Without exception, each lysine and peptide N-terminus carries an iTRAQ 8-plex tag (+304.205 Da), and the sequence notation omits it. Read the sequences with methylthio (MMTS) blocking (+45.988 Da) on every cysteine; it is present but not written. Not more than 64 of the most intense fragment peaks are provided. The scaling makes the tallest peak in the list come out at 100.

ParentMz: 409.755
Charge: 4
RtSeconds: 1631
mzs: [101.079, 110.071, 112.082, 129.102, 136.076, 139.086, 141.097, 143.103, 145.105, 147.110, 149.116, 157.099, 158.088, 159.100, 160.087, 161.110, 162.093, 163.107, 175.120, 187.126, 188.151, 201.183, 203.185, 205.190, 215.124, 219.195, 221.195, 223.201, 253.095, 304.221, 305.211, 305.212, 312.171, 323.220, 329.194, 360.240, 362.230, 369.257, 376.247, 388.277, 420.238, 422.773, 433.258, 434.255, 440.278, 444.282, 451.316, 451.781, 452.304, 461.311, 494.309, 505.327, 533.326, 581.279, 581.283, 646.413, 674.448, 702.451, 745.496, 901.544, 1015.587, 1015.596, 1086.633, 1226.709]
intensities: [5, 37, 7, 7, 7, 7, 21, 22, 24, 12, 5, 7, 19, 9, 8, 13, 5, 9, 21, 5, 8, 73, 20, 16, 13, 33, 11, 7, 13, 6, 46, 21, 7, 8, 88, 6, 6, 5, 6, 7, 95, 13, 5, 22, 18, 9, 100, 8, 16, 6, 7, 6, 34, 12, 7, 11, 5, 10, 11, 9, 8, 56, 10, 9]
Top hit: RLQAAGNAVK
Match confidence: probable, 90%
Modifications: only the fixed ones
Share of listed intensity explained: 22%
Bond coverage: 7 of 9
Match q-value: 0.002
Observed mass: 1634.991 Da
Order not shown by the fragments: L2-Q3
Peak assignments: 305.211 (cleaved tag); 422.773 (b5^2); 451.316 (y1); 461.311 (b1); 674.448 (a3); 702.451 (b3); 901.544 (b6); 1015.596 (b7); 1086.633 (b8)

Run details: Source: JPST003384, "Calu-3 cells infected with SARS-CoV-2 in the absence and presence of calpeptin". Sample source (organism): Homo sapiens. The sample: strain: Calu-3; material: cells. The peptides result from digestion with trypsin. Data were collected on TripleTOF 5600.